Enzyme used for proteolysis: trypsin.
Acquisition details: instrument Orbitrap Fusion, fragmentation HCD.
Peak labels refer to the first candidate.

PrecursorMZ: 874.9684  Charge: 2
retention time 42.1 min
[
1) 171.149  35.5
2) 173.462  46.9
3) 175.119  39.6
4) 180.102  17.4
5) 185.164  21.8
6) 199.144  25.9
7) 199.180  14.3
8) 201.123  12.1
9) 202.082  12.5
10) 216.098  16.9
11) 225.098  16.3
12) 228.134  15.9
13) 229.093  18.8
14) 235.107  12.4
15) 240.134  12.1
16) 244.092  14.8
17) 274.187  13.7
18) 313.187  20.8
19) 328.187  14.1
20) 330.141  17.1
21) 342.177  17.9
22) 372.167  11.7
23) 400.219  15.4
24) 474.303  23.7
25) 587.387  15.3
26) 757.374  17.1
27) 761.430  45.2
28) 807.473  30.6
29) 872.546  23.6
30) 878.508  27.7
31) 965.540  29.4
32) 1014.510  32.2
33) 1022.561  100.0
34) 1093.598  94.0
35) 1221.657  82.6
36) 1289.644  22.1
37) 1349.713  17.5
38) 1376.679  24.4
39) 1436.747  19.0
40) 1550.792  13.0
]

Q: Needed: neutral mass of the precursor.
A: The calculation (m/z − 1.00728) × 2 returns 1747.922 Da.

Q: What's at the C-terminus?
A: R = arginine.

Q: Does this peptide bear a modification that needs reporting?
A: No, none.

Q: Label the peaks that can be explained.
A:
  175.119 y1 +R
  274.187 y2 +V
  474.303 y4 +SI
  587.387 y5 +L
  807.473 y7 +GY
  878.508 y8 +A
  965.540 y9 +S
  1022.561 y10 +G
  1093.598 y11 +A
  1221.657 y12 +Q
  1349.713 y13 +Q
  1436.747 y14 +S
  1550.792 y15 +N
  199.144 b2 +VV
  313.187 b3 +N
  400.219 b4 +S
  171.149 a2
  201.123 int LS
  202.082 int NS
  216.098 int SQ
  330.141 int NSQ

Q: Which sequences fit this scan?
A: {"VVNSQQAGSAGYLSIVR": "99%"}

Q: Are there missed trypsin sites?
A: None were missed.

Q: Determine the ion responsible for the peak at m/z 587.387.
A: m/z 587.387 represents y5, namely the last 5 residues (LSIVR), charge 1+.

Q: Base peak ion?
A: That's y10 at m/z 1022.561, in other words the last 10 residues (GSAGYLSIVR), charge 1+.